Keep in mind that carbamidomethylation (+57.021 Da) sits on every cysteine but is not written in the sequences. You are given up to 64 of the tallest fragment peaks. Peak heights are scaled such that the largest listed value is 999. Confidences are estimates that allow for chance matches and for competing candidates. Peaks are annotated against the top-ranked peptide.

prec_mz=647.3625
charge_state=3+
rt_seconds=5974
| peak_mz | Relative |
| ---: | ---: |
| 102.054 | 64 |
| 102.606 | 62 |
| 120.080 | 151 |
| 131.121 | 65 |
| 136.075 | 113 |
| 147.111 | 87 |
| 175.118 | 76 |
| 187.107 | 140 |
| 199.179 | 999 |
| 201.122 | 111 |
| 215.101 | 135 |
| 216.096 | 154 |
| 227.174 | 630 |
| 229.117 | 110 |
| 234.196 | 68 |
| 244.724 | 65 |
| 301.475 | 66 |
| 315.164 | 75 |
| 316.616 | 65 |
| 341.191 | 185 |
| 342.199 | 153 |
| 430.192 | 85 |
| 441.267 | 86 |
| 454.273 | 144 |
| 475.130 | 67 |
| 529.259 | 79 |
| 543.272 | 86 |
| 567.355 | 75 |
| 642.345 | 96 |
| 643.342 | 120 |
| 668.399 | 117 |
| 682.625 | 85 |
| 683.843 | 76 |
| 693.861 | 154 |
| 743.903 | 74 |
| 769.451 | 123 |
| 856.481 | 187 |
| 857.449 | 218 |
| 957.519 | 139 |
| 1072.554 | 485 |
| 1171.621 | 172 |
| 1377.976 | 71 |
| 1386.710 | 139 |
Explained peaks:
  147.111 y1 +K
  341.191 y3 +GH
  454.273 y4 +L
  567.355 y5 +I
  668.399 y6 +T
  856.481 y8 +ST
  957.519 y9 +T
  1072.554 y10 +D
  643.342 y12++ +NV
  1386.710 y13 +T
  693.861 y13++
  857.449 y16++ +IDV
  227.174 b2 +IL
  769.451 b7
  1171.621 b11
  199.179 a2
  187.107 int. DV-CO
  201.122 int. VT
  215.101 int. DV
  216.096 int. TN
  229.117 int. ID
  315.164 int. VTN
  342.199 int. LID
  430.192 int. DVTN
  441.267 int. LIDV
Candidate sequences:
- ILIDVTNVDTSTTILGHK | 99%
Molecular formula: C85H146N22O29
Error: +1.6 ppm
Explained intensity: 78%
Bonds covered: 13 of 17

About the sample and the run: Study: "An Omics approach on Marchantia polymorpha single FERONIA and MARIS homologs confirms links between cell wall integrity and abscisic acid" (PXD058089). Sample species: Marchantia polymorpha. Sample details: run type: fraction series; material: thallus with rhizoids; pooled conditions: Tak-1, Tak-2, Mpfer-1, Mpmri-1; extract: strong cation exchange fractionation; fraction: SCX fraction 7. Digestion: trypsin. Precursors were fragmented using HCD; instrument: Q Exactive Plus.